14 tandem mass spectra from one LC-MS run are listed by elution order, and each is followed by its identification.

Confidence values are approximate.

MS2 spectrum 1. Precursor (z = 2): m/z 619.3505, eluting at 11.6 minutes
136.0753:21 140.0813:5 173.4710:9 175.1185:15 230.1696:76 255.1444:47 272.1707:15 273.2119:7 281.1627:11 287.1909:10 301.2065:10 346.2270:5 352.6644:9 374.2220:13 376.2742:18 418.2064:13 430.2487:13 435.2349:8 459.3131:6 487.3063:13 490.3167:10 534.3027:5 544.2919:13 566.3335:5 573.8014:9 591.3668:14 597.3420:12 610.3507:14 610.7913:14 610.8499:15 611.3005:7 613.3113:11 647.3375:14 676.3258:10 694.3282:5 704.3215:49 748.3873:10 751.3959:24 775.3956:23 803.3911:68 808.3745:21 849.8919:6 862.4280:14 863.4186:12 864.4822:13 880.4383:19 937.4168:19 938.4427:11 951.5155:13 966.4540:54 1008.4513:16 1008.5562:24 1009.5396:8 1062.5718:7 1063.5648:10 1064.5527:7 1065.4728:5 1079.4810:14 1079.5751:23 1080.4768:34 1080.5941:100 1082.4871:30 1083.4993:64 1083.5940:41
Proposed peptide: [+229.1629]-GSLC[+57.0215]TNK[+229.1629] 99%
Elemental formula: C46[13C]8H94N12[15N]2O16S
Annotated peaks: whole tag at 230.1696 | b1 at 287.1909 | a2 at 346.2270 | b2 at 374.2220 | y1 at 376.2742 | a3 at 459.3131 | b3 at 487.3063 | y2 at 490.3167 | y3 at 591.3668 | prec-H2O++ at 610.3507 | prec-H2O++ 13C at 610.8499 | b4 at 647.3375 | b5 at 748.3873 | y4 at 751.3959 | b6 at 862.4280 | y5 at 864.4822 | y6 at 951.5155
Probable second peptide in the scan: [+229.1629]-AENC[+57.0215]VYPR (2+, m/z 619.31): y1 at 175.1185 | y2 at 272.1707 | b2 at 430.2487 | y3 at 435.2349 | y4 at 534.3027 | b3 at 544.2919 | y5 at 694.3282 | b4 at 704.3215 | b5 at 803.3911 | y6 at 808.3745 | y7 at 937.4168 | b6 at 966.4540

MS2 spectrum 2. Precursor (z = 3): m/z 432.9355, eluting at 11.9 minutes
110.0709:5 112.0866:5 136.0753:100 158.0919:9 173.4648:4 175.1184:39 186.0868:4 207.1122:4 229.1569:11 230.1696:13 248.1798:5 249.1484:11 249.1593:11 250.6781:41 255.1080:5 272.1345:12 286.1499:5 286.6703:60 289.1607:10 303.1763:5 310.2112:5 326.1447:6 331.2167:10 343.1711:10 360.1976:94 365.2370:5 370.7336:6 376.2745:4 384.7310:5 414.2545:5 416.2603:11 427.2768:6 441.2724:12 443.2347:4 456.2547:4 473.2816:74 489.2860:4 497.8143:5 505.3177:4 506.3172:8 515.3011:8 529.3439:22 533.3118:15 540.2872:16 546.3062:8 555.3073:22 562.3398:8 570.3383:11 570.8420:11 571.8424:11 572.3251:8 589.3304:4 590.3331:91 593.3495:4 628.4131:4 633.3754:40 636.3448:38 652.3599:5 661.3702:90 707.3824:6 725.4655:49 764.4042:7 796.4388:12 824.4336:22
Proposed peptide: [+229.1629]-ARDPVLIQR 99%
Elemental formula: C54[13C]4H102N17[15N]O15
Annotated peaks: immonium R-NH3 at 112.0866 | y1-NH3 at 158.0919 | y1 at 175.1184 | b2++ at 229.1569 | whole tag at 230.1696 | y2-NH3 at 286.1499 | b3++ at 286.6703 | y2 at 303.1763 | internal PVL at 310.2112 | b5++ at 384.7310 | y3 at 416.2603 | b6++ at 441.2724 | b7++ at 497.8143 | y4 at 529.3439 | b3-NH3 at 555.3073 | y5 at 628.4131 | b4-NH3 at 652.3599 | y6 at 725.4655

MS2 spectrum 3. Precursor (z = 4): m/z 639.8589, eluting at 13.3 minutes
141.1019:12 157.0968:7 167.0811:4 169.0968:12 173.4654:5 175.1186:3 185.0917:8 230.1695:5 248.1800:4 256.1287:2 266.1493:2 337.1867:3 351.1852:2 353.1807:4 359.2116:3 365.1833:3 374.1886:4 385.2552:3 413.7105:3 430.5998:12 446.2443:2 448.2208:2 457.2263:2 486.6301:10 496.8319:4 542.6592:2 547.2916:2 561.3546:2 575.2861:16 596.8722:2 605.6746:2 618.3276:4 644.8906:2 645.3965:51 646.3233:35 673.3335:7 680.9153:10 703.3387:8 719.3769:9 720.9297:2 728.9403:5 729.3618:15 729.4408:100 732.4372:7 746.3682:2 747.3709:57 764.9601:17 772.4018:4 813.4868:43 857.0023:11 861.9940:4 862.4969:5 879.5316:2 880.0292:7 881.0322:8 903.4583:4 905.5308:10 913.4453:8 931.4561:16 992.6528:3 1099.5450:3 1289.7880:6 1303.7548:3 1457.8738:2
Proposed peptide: [+229.1629]-ESEATPSPAPAPAEHK[+229.1629]IPIR 99%
Elemental formula: C108[13C]8H188N28[15N]2O34
Annotated peaks: internal PA-CO at 141.1019 | internal PS-CO at 157.0968 | internal PS-H2O at 167.0811 | internal PA at 169.0968 | y1 at 175.1186 | internal PS at 185.0917 | whole tag at 230.1695 | internal SPA at 256.1287 | internal PAP at 266.1493 | internal PAPA at 337.1867 | internal PSPA at 353.1807 | b1 at 359.2116 | y3 at 385.2552 | y9+++ at 430.5998 | b2 at 446.2443 | y11+++ at 486.6301 | y6++ at 496.8319 | y13+++ at 542.6592 | a3 at 547.2916 | y7++ at 561.3546 | b3 at 575.2861 | y8++ at 596.8722 | a4 at 618.3276 | y9++ at 645.3965 | b4 at 646.3233 | y10++ at 680.9153 | a5 at 719.3769 | y11-NH3++ at 720.9297 | b5-H2O at 729.3618 | y11++ at 729.4408 | b5 at 747.3709 | y12++ at 764.9601 | y13++ at 813.4868 | y14++ at 857.0023 | a7 at 903.4583 | y15++ at 905.5308 | b7-H2O at 913.4453 | b7 at 931.4561 | y6 at 992.6528 | b9 at 1099.5450 | y9 at 1289.7880 | y11 at 1457.8738

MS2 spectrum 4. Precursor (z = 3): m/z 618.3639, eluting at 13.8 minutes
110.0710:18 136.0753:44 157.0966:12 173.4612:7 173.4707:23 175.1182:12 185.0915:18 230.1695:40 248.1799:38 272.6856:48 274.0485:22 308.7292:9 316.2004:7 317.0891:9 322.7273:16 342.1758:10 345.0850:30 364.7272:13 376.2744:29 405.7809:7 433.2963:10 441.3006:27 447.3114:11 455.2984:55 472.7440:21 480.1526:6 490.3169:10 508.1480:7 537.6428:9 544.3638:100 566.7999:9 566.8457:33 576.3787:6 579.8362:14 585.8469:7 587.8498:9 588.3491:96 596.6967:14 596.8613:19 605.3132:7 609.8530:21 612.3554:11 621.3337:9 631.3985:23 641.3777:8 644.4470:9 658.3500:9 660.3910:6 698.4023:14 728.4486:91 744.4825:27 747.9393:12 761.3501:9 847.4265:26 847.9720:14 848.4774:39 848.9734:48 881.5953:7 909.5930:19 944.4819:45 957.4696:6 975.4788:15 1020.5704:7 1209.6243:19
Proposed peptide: [+229.1629]-GK[+229.1629]PPAPPEYVPSR 90%
Elemental formula: C80[13C]8H139N19[15N]2O22
Annotated peaks: immonium Y at 136.0753 | y1 at 175.1182 | whole tag at 230.1695 | b2++ at 322.7273 | y3-NH3 at 342.1758 | b5++ at 455.2984 | y8++ at 472.7440 | y11++ at 605.3132 | prec-H2O+++ at 612.3554 | y5 at 621.3337 | b2 at 644.4470 | b9++ at 698.4023 | b10++ at 747.9393 | y7 at 847.4265 | a5 at 881.5953 | b5 at 909.5930 | y8 at 944.4819 | y11 at 1209.6243

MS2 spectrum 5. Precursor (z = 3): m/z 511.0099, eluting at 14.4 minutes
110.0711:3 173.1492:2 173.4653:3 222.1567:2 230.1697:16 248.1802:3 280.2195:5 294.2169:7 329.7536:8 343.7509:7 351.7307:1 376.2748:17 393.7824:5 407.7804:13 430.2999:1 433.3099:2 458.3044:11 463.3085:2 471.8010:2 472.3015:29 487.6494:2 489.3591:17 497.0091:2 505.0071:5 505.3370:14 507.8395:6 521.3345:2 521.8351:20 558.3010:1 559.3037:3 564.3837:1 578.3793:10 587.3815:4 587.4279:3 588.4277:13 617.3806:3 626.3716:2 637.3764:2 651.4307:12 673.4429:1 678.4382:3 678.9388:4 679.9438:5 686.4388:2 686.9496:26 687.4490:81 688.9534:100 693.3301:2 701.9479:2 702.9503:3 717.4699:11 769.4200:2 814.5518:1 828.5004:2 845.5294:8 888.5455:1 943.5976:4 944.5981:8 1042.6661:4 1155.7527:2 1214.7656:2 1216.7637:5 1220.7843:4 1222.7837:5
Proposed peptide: [+229.1629]-K[+229.1629]VQEVIK[+229.1629] 99%
Elemental formula: C62[13C]12H130N13[15N]3O17
Annotated peaks: whole tag at 230.1697 | b1++ at 294.2169 | b2++ at 343.7509 | y1 at 376.2748 | b3++ at 407.7804 | b4++ at 472.3015 | y2 at 489.3591 | prec-H2O+++ at 505.0071 | prec-NH3+++ at 505.3370 | b5++ at 521.8351 | b6++ at 578.3793 | b1 at 587.4279 | y3 at 588.4277 | y4 at 717.4699 | b3 at 814.5518 | y5-NH3 at 828.5004 | y5 at 845.5294 | b4 at 943.5976 | y6 at 944.5981 | b5 at 1042.6661 | b6 at 1155.7527

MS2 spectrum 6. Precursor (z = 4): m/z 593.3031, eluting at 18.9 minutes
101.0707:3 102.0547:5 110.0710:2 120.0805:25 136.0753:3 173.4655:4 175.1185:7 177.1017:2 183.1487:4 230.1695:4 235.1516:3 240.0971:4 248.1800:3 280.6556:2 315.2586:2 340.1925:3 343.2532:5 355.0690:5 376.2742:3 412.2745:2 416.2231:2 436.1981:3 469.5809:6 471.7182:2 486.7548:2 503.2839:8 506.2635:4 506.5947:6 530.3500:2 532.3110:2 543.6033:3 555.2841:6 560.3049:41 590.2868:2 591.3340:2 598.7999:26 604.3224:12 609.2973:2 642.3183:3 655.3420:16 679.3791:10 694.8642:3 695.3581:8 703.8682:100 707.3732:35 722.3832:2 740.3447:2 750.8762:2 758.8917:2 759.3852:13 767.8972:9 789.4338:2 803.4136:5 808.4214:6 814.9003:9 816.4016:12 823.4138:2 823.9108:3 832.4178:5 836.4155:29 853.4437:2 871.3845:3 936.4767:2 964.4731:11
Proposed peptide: [+229.1629]-IC[+57.0215]GFEQPLSHRPDVQAMR 99%
Elemental formula: C99[13C]4H165N30[15N]O29S2
Annotated peaks: immonium Q at 101.0707 | immonium E at 102.0547 | immonium H at 110.0710 | immonium F at 120.0805 | y1 at 175.1185 | whole tag at 230.1695 | a1 at 315.2586 | b1 at 343.2532 | y12+++ at 469.5809 | y8++ at 486.7548 | b2 at 503.2839 | a3 at 532.3110 | y9++ at 555.2841 | b3 at 560.3049 | y10-NH3++ at 590.2868 | internal PLSHR at 591.3340 | y10++ at 598.7999 | y5 at 604.3224 | y11++ at 655.3420 | a4 at 679.3791 | y12-H2O++ at 694.8642 | y12-NH3++ at 695.3581 | y12++ at 703.8682 | b4 at 707.3732 | y13-H2O++ at 758.8917 | y13-NH3++ at 759.3852 | y13++ at 767.8972 | a5 at 808.4214 | y7 at 816.4016 | y14-H2O++ at 823.4138 | y14-NH3++ at 823.9108 | y14++ at 832.4178 | b5 at 836.4155 | a6 at 936.4767 | b6 at 964.4731

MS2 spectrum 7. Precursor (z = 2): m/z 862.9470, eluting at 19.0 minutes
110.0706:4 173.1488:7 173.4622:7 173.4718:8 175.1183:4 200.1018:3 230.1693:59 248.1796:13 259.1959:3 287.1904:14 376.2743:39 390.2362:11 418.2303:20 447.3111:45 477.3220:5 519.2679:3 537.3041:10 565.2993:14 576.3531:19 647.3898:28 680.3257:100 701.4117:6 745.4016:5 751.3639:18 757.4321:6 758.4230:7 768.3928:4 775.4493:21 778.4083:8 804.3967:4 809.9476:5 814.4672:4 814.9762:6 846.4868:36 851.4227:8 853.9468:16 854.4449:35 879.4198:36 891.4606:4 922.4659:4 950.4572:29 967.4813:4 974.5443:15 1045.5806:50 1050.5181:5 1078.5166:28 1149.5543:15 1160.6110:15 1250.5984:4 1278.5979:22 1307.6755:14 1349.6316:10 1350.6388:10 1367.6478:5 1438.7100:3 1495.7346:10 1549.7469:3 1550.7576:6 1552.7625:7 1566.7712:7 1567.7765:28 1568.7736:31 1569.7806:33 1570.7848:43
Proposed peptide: [+229.1629]-GMFDAQAQAEAK[+229.1629] 90%
Elemental formula: C69[13C]8H123N17[15N]2O23S
Annotated peaks: internal AQ at 200.1018 | whole tag at 230.1693 | a1 at 259.1959 | b1 at 287.1904 | y1 at 376.2743 | a2 at 390.2362 | b2 at 418.2303 | y2 at 447.3111 | a3 at 537.3041 | b3 at 565.2993 | y3 at 576.3531 | y4 at 647.3898 | b4 at 680.3257 | b5 at 751.3639 | y5-H2O at 757.4321 | y5-NH3 at 758.4230 | y5 at 775.4493 | y6 at 846.4868 | a6 at 851.4227 | prec-H2O++ at 853.9468 | prec-NH3++ at 854.4449 | b6 at 879.4198 | a7 at 922.4659 | b7 at 950.4572 | y7 at 974.5443 | y8 at 1045.5806 | a8 at 1050.5181 | b8 at 1078.5166 | b9 at 1149.5543 | y9 at 1160.6110 | a10 at 1250.5984 | b10 at 1278.5979 | y10 at 1307.6755 | b11 at 1349.6316 | b11 13C at 1350.6388 | y11 at 1438.7100

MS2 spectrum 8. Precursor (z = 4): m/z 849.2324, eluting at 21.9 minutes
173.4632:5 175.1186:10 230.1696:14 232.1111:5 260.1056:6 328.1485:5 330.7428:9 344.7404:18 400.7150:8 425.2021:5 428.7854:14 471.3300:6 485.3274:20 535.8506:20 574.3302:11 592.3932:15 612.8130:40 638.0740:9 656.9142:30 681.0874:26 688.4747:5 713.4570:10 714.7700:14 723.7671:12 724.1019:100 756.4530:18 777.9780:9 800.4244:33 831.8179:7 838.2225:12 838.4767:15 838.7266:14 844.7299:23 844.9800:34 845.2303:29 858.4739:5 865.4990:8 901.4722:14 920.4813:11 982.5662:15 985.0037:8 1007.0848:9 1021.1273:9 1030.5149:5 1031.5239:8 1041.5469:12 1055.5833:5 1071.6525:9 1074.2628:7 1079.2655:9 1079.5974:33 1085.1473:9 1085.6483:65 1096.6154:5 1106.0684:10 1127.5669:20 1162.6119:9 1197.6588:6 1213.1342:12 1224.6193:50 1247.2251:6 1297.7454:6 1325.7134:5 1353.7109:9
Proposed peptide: [+229.1629]-TK[+229.1629]PAITLELEK[+229.1629]EEPPETPETVAQR 99%
Elemental formula: C142[13C]12H256N33[15N]3O48
Annotated peaks: y1 at 175.1186 | whole tag at 230.1696 | internal PET at 328.1485 | b2++ at 344.7404 | y7++ at 400.7150 | internal PPET at 425.2021 | b4++ at 428.7854 | b5++ at 485.3274 | b6++ at 535.8506 | y5 at 574.3302 | b7++ at 592.3932 | y11++ at 612.8130 | b11+++ at 638.0740 | b8++ at 656.9142 | b12+++ at 681.0874 | b2 at 688.4747 | b9++ at 713.4570 | b13+++ at 724.1019 | b14+++ at 756.4530 | b10++ at 777.9780 | y7 at 800.4244 | b16+++ at 831.8179 | prec-H2O++++ at 844.7299 | prec-NH3++++ at 844.9800 | prec-NH3++++ 13C at 845.2303 | b17+++ at 865.4990 | y8 at 901.4722 | y14++ at 920.4813 | y15++ at 985.0037 | b12++ at 1021.1273 | y9 at 1030.5149 | y16++ at 1041.5469 | b13++ at 1085.6483 | y17++ at 1106.0684 | y10 at 1127.5669 | y18++ at 1162.6119 | y19++ at 1213.1342 | y11 at 1224.6193 | b16++ at 1247.2251 | b17++ at 1297.7454 | y22++ at 1353.7109

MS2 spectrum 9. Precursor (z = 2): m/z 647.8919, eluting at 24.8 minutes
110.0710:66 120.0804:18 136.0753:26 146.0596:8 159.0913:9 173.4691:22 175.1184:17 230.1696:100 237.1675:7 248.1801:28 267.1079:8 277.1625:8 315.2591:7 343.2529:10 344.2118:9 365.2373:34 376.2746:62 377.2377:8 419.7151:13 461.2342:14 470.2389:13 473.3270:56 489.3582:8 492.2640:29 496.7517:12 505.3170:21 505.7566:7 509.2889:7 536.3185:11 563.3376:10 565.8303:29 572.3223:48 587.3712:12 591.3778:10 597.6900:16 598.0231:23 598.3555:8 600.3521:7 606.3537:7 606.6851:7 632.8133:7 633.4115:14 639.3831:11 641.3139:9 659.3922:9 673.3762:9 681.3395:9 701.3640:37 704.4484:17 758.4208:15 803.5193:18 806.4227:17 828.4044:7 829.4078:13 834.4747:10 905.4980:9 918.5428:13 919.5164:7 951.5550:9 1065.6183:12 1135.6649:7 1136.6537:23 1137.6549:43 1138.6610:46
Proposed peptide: [+229.1629]-FDVSQLK[+229.1629] 99%
Elemental formula: C54[13C]8H101N11[15N]2O16
Annotated peaks: immonium F at 120.0804 | whole tag at 230.1696 | y4-NH3++ at 344.2118 | y1 at 376.2746 | b1 at 377.2377 | y2 at 489.3582 | b2 at 492.2640 | a3 at 563.3376 | prec-NH3++ at 639.3831 | y4 at 704.4484 | y5 at 803.5193 | b5 at 806.4227 | y6 at 918.5428

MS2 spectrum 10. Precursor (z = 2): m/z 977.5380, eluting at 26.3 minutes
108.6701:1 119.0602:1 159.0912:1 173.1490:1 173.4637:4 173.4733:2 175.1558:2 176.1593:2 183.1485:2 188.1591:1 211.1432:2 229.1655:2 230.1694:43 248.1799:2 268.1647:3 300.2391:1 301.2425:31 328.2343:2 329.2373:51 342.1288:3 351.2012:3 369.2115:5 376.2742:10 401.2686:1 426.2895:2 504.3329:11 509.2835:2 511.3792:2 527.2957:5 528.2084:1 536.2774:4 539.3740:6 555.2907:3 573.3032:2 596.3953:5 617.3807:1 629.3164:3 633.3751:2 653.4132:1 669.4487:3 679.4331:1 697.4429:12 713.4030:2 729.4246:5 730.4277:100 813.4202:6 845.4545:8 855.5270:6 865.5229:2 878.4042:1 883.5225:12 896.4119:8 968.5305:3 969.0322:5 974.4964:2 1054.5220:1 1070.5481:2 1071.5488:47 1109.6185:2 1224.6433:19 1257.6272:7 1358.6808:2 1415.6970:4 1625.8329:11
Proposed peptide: [+229.1629]-VPLGTWPEDPEQK[+229.1629] 99%
Elemental formula: C84[13C]8H142N18[15N]2O26
Annotated peaks: immonium W at 159.0912 | internal PL-CO at 183.1485 | internal PL at 211.1432 | whole tag at 230.1694 | internal PLG at 268.1647 | a1 at 301.2425 | b1 at 329.2373 | internal PED at 342.1288 | internal PLGT at 369.2115 | y1 at 376.2742 | b2 at 426.2895 | y2 at 504.3329 | a3 at 511.3792 | internal WPED at 528.2084 | y7++ at 536.2774 | b3 at 539.3740 | internal PLGTW at 555.2907 | b4 at 596.3953 | y8++ at 629.3164 | y3 at 633.3751 | a5 at 669.4487 | b5-H2O at 679.4331 | b5 at 697.4429 | y4-NH3 at 713.4030 | y4 at 730.4277 | y12++ at 813.4202 | y5 at 845.4545 | a6 at 855.5270 | b6 at 883.5225 | prec-H2O++ at 968.5305 | prec-H2O++ 13C at 969.0322 | y6 at 974.4964 | y7-NH3 at 1054.5220 | y7 at 1071.5488 | b8 at 1109.6185 | b9 at 1224.6433 | y8 at 1257.6272 | y9 at 1358.6808 | y10 at 1415.6970 | y12 at 1625.8329

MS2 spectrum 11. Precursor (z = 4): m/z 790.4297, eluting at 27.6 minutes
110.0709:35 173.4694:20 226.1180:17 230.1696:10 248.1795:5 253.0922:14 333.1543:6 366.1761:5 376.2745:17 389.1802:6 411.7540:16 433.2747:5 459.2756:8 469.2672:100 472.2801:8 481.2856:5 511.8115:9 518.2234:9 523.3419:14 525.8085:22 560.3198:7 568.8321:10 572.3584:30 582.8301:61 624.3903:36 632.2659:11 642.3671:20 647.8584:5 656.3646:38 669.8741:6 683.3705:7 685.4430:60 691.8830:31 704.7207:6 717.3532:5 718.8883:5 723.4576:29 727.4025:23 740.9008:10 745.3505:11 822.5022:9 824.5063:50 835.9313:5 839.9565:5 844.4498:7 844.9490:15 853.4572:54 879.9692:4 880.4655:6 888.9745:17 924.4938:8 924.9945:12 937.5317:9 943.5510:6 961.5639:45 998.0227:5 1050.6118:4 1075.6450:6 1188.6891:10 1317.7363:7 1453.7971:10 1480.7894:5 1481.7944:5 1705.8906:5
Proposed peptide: [+229.1629]-QTIIHDLNFAAPQYENIHTVTFK[+229.1629] 98%
Elemental formula: C140[13C]8H226N34[15N]2O40
Annotated peaks: immonium H at 110.0709 | internal PQ at 226.1180 | whole tag at 230.1696 | internal HD at 253.0922 | internal NFA at 333.1543 | internal IHD at 366.1761 | y1 at 376.2745 | internal PQY at 389.1802 | b5++ at 411.7540 | b2 at 459.2756 | b6++ at 469.2672 | y6-H2O++ at 472.2801 | y6++ at 481.2856 | internal PQYE at 518.2234 | y2 at 523.3419 | b7++ at 525.8085 | b3 at 572.3584 | b8++ at 582.8301 | y3 at 624.3903 | internal PQYEN at 632.2659 | b9++ at 656.3646 | b10-NH3++ at 683.3705 | b4 at 685.4430 | b10++ at 691.8830 | b11-NH3++ at 718.8883 | y4 at 723.4576 | b11++ at 727.4025 | y10++ at 740.9008 | internal PQYENI at 745.3505 | b5 at 822.5022 | y5 at 824.5063 | b13++ at 839.9565 | y12-H2O++ at 844.4498 | y12-NH3++ at 844.9490 | y12++ at 853.4572 | y13-H2O++ at 879.9692 | y13-NH3++ at 880.4655 | y13++ at 888.9745 | y14++ at 924.4938 | y14++ 13C at 924.9945 | b6 at 937.5317 | y6-H2O at 943.5510 | y6 at 961.5639 | y15++ at 998.0227 | b7 at 1050.6118 | y8 at 1188.6891 | y9 at 1317.7363 | b11 at 1453.7971 | y10 at 1480.7894 | y10 13C at 1481.7944

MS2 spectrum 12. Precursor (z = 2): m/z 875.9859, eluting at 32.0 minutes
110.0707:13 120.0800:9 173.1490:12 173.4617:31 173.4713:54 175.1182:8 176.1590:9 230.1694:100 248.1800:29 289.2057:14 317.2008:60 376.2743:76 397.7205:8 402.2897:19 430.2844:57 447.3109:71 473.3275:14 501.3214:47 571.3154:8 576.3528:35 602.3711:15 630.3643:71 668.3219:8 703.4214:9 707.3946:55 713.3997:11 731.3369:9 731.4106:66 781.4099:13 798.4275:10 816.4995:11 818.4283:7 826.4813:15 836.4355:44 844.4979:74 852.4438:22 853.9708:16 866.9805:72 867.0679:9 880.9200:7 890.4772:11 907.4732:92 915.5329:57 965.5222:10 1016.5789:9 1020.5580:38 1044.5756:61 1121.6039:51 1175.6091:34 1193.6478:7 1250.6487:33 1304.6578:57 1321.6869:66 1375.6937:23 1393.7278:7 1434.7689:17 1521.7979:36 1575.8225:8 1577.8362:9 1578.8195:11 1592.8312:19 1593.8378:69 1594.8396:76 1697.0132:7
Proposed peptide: [+229.1629]-SIAETLAEMEAK[+229.1629] 99%
Elemental formula: C70[13C]8H133N15[15N]2O25S
Annotated peaks: whole tag at 230.1694 | a1 at 289.2057 | b1 at 317.2008 | y1 at 376.2743 | a2 at 402.2897 | b2 at 430.2844 | y2 at 447.3109 | a3 at 473.3275 | b3 at 501.3214 | y3 at 576.3528 | a4 at 602.3711 | b4 at 630.3643 | a5 at 703.4214 | y4 at 707.3946 | b5-H2O at 713.3997 | b5 at 731.4106 | a6 at 816.4995 | y5-H2O at 818.4283 | b6-H2O at 826.4813 | y5 at 836.4355 | b6 at 844.4979 | prec-H2O++ at 866.9805 | y6 at 907.4732 | b7 at 915.5329 | a8 at 1016.5789 | y7 at 1020.5580 | b8 at 1044.5756 | y8 at 1121.6039 | b9 at 1175.6091 | y9 at 1250.6487 | b10 at 1304.6578 | y10 at 1321.6869 | b11 at 1375.6937 | y11 at 1434.7689

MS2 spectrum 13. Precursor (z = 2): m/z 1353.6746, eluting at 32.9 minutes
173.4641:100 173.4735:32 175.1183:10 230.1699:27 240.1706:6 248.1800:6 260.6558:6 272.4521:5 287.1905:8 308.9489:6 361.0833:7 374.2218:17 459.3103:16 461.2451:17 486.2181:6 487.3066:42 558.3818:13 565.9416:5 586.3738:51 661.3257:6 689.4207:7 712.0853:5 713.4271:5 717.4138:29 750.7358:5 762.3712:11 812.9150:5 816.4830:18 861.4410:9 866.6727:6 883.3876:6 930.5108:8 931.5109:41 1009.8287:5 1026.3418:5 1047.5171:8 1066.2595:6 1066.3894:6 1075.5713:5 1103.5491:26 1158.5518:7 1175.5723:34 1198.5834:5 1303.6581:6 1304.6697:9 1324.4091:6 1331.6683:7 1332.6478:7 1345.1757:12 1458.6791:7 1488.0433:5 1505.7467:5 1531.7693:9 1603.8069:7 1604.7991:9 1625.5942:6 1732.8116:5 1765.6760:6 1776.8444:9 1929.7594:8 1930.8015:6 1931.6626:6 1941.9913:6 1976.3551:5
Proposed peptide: [+229.1629]-GSLVMVDGDVTIDQWVTAEGTQR 99%
Elemental formula: C113[13C]4H189N30[15N]O40S
Annotated peaks: y1 at 175.1183 | whole tag at 230.1699 | b1 at 287.1905 | b2 at 374.2218 | a3 at 459.3103 | y4 at 461.2451 | b3 at 487.3066 | a4 at 558.3818 | b4 at 586.3738 | y6 at 661.3257 | a5 at 689.4207 | b5 at 717.4138 | y7 at 762.3712 | b6 at 816.4830 | y8 at 861.4410 | b7 at 931.5109 | y9 at 1047.5171 | b9 at 1103.5491 | y10-NH3 at 1158.5518 | y10 at 1175.5723 | b11 at 1303.6581 | b11 13C at 1304.6697 | prec-NH3++ at 1345.1757 | b13 at 1531.7693 | y14 at 1603.8069 | y14 13C at 1604.7991

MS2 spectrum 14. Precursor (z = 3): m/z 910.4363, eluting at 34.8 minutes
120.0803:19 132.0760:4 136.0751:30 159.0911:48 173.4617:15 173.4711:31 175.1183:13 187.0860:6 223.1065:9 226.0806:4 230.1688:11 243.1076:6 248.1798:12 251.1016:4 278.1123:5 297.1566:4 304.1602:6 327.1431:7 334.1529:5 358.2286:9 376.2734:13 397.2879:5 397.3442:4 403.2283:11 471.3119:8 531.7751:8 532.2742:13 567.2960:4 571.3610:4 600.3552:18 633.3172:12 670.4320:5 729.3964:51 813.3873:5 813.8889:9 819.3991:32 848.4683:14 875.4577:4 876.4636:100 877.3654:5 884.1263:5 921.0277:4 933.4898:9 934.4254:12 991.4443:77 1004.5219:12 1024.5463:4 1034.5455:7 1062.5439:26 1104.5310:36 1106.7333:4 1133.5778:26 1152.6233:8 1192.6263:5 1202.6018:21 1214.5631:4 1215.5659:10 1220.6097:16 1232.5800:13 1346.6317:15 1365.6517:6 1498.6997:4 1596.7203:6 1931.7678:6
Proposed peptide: [+229.1629]-QLEEFWASYNQLGDWTEVER 99%
Elemental formula: C121[13C]4H178N29[15N]O39
Annotated peaks: immonium F at 120.0803 | immonium Y at 136.0751 | immonium W at 159.0911 | y1 at 175.1183 | internal SY-CO at 223.1065 | whole tag at 230.1688 | internal NQ at 243.1076 | internal SY at 251.1016 | internal YN at 278.1123 | y2 at 304.1602 | internal FW at 334.1529 | b1 at 358.2286 | y3 at 403.2283 | b2 at 471.3119 | y4 at 532.2742 | b3 at 600.3552 | y5 at 633.3172 | b4 at 729.3964 | y6 at 819.3991 | a5 at 848.4683 | b5 at 876.4636 | y7 at 934.4254 | y8 at 991.4443 | a6 at 1034.5455 | b6 at 1062.5439 | y9 at 1104.5310 | b7 at 1133.5778 | b8-H2O at 1202.6018 | y10-H2O at 1214.5631 | y10-NH3 at 1215.5659 | b8 at 1220.6097 | y10 at 1232.5800 | y11 at 1346.6317 | b9-H2O at 1365.6517 | y13 at 1596.7203

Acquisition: The sample originates from Thermochaetoides thermophila. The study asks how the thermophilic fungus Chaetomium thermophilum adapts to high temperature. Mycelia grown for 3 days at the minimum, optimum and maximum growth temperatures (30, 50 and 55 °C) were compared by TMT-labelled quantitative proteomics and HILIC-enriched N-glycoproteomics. Sample details: strain: CGMCC 3.17990; material: mycelium; medium: CCM medium; time: 3 days growth; temperature: 30, 50 and 55 °C mixed in one TMT set; fraction: 14. For digestion, trypsin was used. Recorded with HCD fragmentation (instrument: Q Exactive Plus).